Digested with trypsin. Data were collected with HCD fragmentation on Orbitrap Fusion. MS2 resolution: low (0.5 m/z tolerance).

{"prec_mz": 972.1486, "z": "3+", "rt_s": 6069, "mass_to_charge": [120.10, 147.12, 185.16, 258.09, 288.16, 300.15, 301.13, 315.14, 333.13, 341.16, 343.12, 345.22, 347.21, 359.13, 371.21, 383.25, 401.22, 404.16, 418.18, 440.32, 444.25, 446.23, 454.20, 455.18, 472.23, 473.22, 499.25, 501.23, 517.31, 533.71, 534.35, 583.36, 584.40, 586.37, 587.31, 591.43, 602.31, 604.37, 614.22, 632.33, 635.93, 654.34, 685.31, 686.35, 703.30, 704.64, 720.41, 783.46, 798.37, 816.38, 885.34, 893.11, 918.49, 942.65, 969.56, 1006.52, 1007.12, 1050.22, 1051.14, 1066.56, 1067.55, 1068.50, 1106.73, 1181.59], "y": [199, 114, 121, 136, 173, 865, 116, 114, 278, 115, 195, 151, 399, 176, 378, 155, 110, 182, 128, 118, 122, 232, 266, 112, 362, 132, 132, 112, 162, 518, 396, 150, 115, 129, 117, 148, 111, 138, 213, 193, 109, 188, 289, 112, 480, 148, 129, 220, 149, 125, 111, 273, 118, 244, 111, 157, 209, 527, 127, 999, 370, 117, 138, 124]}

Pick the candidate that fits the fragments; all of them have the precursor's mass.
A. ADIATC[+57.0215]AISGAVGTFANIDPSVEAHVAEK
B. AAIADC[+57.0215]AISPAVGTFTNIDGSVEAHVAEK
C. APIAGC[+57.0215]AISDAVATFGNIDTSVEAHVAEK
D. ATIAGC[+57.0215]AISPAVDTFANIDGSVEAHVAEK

Answer A: ADIATC[+57.0215]AISGAVGTFANIDPSVEAHVAEK. Matched b and y ions per candidate: 23 for A, 9 for B, 7 for C and 10 for D.

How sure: 99%
Interpreted peaks:
| m/z | ion |
|---|---|
| 120.10 | imm(F) |
| 147.12 | y1 |
| 300.15 | b3 |
| 347.21 | y3 |
| 371.21 | b4 |
| 444.25 | a5 |
| 446.23 | y4 |
| 454.20 | b5-H2O |
| 455.18 | b5-H2O M+1 |
| 472.23 | b5 |
| 473.22 | b5 M+1 |
| 533.71 | y10 2+ |
| 583.36 | y5 |
| 591.43 | y11 2+ |
| 614.22 | b6-H2O |
| 632.33 | b6 |
| 635.93 | b14-H2O 2+ |
| 654.34 | y6 |
| 685.31 | b7-H2O |
| 686.35 | b7-H2O M+1 |
| 703.30 | b7 |
| 783.46 | y7 |
| 798.37 | b8-H2O |
| 816.38 | b8 |
| 893.11 | y17 2+ |
| 942.65 | y18 2+ |
| 969.56 | y9 |
| 1006.52 | y20 2+ |
| 1050.22 | y21 2+ |
| 1066.56 | y10 |
| 1067.55 | y10 M+1 |
| 1106.73 | y22 2+ |
| 1181.59 | y11 |